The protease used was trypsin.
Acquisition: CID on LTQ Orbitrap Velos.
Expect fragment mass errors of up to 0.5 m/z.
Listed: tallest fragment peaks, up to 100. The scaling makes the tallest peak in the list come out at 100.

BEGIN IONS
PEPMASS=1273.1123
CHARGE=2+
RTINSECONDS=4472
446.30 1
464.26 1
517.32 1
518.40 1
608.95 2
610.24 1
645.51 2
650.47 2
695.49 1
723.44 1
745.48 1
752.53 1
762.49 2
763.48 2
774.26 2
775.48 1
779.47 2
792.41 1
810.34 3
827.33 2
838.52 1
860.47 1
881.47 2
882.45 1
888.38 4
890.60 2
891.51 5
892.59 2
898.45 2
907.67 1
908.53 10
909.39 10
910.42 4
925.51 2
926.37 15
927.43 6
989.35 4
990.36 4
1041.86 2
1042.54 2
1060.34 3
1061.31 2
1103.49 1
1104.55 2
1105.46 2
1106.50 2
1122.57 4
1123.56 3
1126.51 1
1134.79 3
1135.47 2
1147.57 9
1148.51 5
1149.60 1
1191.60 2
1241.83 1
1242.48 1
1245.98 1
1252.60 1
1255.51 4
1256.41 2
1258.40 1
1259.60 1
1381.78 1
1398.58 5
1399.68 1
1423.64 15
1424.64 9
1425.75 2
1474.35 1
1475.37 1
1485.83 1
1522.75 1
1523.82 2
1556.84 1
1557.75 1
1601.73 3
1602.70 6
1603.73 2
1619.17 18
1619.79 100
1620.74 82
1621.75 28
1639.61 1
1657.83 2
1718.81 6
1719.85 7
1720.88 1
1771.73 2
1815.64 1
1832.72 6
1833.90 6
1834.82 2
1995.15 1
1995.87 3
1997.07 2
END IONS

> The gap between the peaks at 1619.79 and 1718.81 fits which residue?
Here the gap is 99.02, a match for valine (V) with its residue mass of 99.07.

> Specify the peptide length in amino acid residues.
It contains 22 residues.

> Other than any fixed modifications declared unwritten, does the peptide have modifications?
No modifications to list.

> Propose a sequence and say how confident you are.
YLGESYNVPVFESATNEQIQEK
ID confidence: confident, 99%

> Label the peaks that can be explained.
- y5, 645.51
- y7, 888.38
- b8, 926.37
- b8 13C, 927.43
- y8, 989.35
- y8 13C, 990.36
- y9, 1060.34
- y9 13C, 1061.31
- b10-NH3, 1105.46
- b10-NH3 13C, 1106.50
- b10, 1122.57
- b10 13C, 1123.56
- y10, 1147.57
- y10 13C, 1148.51
- b12, 1398.58
- b12 13C, 1399.68
- y12, 1423.64
- y12 13C, 1424.64
- y14-H2O, 1601.73
- y14-NH3, 1602.70
- y14-NH3 13C, 1603.73
- y14, 1619.79
- y14 13C, 1620.74
- y15, 1718.81
- y15 13C, 1719.85
- b16, 1771.73
- y16, 1832.72
- y16 13C, 1833.90
- y17, 1995.87

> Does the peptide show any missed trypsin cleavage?
No missed cleavages.

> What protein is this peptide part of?
DNA-directed RNA polymerase subunit beta (rpoB, Q59191), residues 972 to 993.